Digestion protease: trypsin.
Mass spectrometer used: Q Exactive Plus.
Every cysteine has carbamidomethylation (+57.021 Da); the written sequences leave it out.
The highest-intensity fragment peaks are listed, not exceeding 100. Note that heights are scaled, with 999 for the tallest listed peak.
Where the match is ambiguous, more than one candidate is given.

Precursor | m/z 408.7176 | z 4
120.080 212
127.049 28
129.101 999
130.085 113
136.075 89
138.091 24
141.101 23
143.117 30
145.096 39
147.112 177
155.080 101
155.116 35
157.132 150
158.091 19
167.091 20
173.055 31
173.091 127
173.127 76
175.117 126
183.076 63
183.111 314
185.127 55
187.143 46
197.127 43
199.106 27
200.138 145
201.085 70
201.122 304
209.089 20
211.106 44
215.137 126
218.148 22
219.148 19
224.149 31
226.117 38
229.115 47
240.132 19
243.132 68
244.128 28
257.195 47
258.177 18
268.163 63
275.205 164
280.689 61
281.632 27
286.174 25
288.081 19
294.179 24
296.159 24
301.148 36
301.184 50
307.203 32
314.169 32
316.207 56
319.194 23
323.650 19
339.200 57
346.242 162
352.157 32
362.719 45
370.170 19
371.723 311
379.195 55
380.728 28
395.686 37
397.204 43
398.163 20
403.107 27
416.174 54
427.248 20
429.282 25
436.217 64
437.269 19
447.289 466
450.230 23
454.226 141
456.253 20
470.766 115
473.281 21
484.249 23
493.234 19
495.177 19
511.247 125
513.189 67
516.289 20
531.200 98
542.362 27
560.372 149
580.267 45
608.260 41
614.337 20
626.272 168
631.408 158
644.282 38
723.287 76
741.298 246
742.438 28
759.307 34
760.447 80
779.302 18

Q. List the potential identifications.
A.
1) EVKDGDDLEALTAKK 99%

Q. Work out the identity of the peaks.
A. 129.101 y1-H2O, 130.085 y1-NH3, 145.096 internal TA-CO, 147.112 y1, 155.080 internal TA-H2O, 157.132 internal AL-CO, 173.055 internal DG, 173.091 internal TA, 183.076 internal EA-H2O, 185.127 internal AL, 187.143 internal LT-CO, 197.127 internal LT-H2O, 200.138 internal AK, 201.085 internal EA, 201.122 a2, 211.106 b2-H2O, 215.137 internal LT, 224.149 y4^2, 229.115 b2, 243.132 internal LE, 244.128 internal KD, 257.195 y2-H2O, 258.177 y2-NH3, 268.163 internal ALT-H2O, 275.205 y2, 280.689 y5^2, 286.174 internal ALT, 288.081 internal DGD, 296.159 internal LEA-H2O, 301.148 internal KDG, 301.184 internal TAK, 307.203 y6-H2O^2, 314.169 internal LEA, 316.207 y6^2, 339.200 b3-H2O, 346.242 y3, 371.723 y7-H2O^2, 380.728 y7^2, 403.107 internal DGDD, 416.174 internal KDGD, 427.248 internal LEAL, 429.282 y4-H2O, 437.269 y8^2, 447.289 y4, 454.226 b4-H2O, 511.247 b5-H2O, 542.362 y5-H2O, 560.372 y5, 626.272 b6-H2O, 631.408 y6, 644.282 b6, 741.298 b7-H2O, 742.438 y7-H2O, 759.307 b7, 760.447 y7

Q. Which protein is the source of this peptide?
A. Molecular chaperone DnaK (PTTT1_LOCUS3338, A0A8J9T522), residues 253 to 267.

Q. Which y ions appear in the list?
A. y1, y2, y3, y4, y5, y6, y7 and y8.

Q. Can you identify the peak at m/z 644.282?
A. The identity of the m/z 644.282 peak is b6: the first 6 residues (EVKDGD), charge 1+.

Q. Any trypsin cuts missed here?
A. n = 2; after K3 and K14.